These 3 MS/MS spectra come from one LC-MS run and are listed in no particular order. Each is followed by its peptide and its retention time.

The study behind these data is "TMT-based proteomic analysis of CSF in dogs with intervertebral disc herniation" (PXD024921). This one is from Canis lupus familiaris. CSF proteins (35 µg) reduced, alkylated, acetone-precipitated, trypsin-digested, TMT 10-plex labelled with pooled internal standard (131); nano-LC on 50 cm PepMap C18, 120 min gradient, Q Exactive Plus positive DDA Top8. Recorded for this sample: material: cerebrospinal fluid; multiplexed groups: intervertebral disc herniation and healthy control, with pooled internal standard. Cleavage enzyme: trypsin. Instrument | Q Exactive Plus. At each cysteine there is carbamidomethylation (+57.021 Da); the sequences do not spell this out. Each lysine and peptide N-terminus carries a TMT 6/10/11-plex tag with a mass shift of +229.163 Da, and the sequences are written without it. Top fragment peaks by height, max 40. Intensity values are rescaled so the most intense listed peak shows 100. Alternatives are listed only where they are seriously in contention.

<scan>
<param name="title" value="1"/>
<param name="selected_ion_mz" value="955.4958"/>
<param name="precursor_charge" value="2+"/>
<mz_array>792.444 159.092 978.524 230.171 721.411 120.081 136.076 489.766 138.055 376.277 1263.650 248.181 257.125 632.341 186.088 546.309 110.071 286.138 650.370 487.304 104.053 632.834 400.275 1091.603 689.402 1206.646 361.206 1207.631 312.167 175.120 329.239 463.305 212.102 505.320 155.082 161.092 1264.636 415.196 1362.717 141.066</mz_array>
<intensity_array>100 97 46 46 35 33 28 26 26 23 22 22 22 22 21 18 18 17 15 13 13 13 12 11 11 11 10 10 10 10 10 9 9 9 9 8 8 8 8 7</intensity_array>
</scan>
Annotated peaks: y(2) (161.092) | b(1) (329.239) | b(2) (400.275) | b(3) (487.304) | b(4) (650.370) | b(5) (721.411) | b(6) (792.444) | b(7) (978.524) | b(8) (1091.603) | b(9) (1206.646) | b(10) (1263.650) | b(11) (1362.717) | AGG internal (186.088) | AGGA internal (257.125) | IDG internal (286.138) | WID internal (415.196) | immonium M (104.053) | immonium Y (136.076) | immonium W (159.092) | intact tag (230.171)
Leading candidate: VASYAAWIDGVMAGGAAA
Certainty: 0.90
Runners-up: none
RT (min): 115.4

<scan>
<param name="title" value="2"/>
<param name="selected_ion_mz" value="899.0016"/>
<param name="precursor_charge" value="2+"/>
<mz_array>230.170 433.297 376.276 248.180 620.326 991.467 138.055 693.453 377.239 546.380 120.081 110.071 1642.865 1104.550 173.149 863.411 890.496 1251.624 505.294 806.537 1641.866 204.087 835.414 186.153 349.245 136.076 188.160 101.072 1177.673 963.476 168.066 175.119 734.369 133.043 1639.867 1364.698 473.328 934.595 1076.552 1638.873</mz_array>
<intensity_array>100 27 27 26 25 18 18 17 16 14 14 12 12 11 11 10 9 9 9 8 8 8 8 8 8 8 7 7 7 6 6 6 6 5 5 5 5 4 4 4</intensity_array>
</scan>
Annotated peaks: y(1) (376.276) | y(2) (433.297) | y(3) (546.380) | y(4) (693.453) | y(5) (806.537) | y(6) (934.595) | y(8) (1177.673) | b(1) (377.239) | b(2) (505.294) | b(3) (620.326) | b(4) (734.369) | b(5) (863.411) | b(6) (991.467) | b(7) (1104.550) | b(8) (1251.624) | b(9) (1364.698) | a(1) (349.245) | a(5) (835.414) | a(6) (963.476) | a(7) (1076.552) | precursor-NH3 2+ (890.496) | immonium Q (101.072) | immonium F (120.081) | intact tag (230.170)
Leading candidate: FQDNEQLFLGK
Certainty: 0.99
Runners-up: none
RT (min): 85.4

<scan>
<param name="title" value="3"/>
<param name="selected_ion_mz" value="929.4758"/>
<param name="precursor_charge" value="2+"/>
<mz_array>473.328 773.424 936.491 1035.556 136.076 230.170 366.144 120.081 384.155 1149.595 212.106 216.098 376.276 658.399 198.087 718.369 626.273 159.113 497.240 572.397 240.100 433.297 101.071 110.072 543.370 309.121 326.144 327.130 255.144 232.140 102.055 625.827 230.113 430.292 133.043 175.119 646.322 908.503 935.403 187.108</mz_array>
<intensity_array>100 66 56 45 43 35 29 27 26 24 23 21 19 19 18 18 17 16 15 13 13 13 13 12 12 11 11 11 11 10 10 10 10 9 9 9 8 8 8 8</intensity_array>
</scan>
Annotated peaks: b(2) (430.292) | b(3) (543.370) | b(4) (658.399) | b(5) (773.424) | b(6) (936.491) | b(7) (1035.556) | b(8) (1149.595) | GAS-H2O internal (198.087) | GAS internal (216.098) | immonium Q (101.071) | immonium F (120.081) | immonium Y (136.076) | intact tag (230.170)
Leading candidate: SLLDDYVNTQGASVF
Certainty: 0.99
Runners-up: none
RT (min): 107.3